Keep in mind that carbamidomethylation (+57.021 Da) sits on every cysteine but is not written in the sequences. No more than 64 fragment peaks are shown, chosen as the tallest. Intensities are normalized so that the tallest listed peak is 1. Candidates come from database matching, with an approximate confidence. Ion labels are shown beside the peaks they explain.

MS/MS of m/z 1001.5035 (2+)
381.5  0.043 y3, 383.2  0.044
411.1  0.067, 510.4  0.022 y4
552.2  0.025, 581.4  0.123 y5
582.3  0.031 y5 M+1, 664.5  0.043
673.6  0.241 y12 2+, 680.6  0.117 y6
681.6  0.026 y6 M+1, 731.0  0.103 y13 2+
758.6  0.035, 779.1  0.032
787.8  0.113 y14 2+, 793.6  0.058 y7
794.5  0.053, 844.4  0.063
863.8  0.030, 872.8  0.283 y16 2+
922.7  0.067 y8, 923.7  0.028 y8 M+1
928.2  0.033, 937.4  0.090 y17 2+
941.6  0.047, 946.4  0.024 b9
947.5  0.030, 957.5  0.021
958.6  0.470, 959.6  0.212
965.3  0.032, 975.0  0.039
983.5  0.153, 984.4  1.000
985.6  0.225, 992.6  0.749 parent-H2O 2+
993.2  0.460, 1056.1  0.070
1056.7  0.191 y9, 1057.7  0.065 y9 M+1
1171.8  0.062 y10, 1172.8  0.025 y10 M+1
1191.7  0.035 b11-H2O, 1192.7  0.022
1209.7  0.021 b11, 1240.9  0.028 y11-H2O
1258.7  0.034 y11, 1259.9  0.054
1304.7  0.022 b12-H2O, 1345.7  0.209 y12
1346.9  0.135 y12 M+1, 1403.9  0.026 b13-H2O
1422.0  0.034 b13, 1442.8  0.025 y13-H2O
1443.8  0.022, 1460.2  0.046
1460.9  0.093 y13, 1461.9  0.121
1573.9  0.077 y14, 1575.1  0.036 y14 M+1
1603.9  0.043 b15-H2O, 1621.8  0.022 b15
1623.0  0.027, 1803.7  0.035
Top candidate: EEGIIDSSDK(+6)EIVAEAER(+6)
Probability: 99%
Mods: a heavy SILAC label on K10 and a heavy SILAC label on R18
Elemental formula: C70[13C]12H136N22O35
Calculated monoisotopic mass: 2000.9941 Da
Share of listed intensity explained: 48%
Source protein: Eukaryotic translation initiation factor 5 (Eif5, P59325)
Species: Mus musculus
Order not fixed by the main ion series: G3-I4, A16-R18

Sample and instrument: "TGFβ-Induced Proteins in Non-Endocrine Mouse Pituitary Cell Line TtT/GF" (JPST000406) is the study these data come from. Taxon: Mus musculus. The protease used was trypsin. Data were collected on LTQ Orbitrap. Low-resolution MS/MS; allow 0.5 m/z on fragment masses.